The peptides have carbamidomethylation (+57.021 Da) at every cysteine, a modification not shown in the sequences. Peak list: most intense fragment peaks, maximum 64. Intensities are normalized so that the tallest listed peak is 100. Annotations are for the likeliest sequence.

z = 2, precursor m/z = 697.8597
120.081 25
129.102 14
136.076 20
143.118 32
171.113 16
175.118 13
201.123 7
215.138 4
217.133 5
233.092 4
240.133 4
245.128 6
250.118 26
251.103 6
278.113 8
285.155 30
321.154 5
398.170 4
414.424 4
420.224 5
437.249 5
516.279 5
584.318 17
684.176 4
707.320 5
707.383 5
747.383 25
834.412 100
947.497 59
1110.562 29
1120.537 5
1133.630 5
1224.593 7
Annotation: y1 175.118 | y3 437.249 | y4 584.318 | y5 747.383 | y6 834.412 | y7 947.497 | y8 1110.562 | y9 1224.593 | b2 171.113 | b3 285.155 | y2-NH3 321.154 | y3-NH3 420.224 | a2 143.118 | int. LS 201.123 | int. SY-H2O 233.092 | int. NY-CO 250.118 | int. SY 251.103 | int. NY 278.113 | int. SYF 398.170 | imm(F) 120.081 | imm(Y) 136.076
Best match: GLNYLSYFVYR (prob. 0.99)
Mods: none
Theoretical neutral mass: 1393.7030 Da
Mass error: +1.3 ppm
Bonds covered: 8 of 10
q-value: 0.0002
Protein: Hydrogenase-4 component B (NAMH_0754, B9L949)
Position in protein: 554-564
Precursor neutral mass: 1393.705 Da

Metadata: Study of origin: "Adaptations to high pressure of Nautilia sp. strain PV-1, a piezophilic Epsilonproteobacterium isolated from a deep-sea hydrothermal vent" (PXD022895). Sample organism: Nautilia sp. PV-1. Recorded for this sample: strain: PV-1; material: cells; genome: NZ_CP026530. Proteolysis: trypsin. Instrument | Q Exactive HF.